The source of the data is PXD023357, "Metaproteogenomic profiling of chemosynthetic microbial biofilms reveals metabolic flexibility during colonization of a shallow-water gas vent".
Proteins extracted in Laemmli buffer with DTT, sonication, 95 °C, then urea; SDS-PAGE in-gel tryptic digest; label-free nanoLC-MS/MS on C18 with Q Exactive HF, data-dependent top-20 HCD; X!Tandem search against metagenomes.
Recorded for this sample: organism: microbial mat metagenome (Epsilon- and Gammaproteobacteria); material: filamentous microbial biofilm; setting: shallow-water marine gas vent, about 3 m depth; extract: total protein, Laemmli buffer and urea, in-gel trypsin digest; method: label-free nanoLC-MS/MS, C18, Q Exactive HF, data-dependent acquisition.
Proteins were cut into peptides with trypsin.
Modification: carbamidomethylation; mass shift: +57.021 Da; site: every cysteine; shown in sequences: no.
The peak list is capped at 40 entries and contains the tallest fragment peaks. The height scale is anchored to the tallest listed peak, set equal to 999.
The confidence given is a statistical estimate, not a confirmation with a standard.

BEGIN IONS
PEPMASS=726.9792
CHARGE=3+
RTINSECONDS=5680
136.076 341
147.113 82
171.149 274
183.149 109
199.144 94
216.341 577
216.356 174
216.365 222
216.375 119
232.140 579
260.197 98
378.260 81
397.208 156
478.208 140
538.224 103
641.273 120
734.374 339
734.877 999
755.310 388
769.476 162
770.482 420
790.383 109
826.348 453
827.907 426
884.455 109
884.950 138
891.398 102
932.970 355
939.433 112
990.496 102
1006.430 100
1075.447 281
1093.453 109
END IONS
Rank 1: AFEHTAAYDSM(ox)IANYMN(deam)GR, 99%
Mods: oxidation on M11 and deamidation on N17; Chemical formula: C93H135N25O32S2; Mass error: +0.5 ppm; Intensity explained: 35%; Measured neutral mass: 2177.916 Da
Ion assignments: 232.14 (y2 +GR); 478.21 (y4 +MN(deam)); 641.27 (y5 +Y); 755.31 (y6 +N); 826.35 (y7 +A); 939.43 (y8 +I); 891.40 (b8); 1006.43 (b9 +D); 1093.45 (b10 +S); 1075.45 (b10-H2O); 538.22 (b10-H2O²⁺); 136.08 (immonium Y)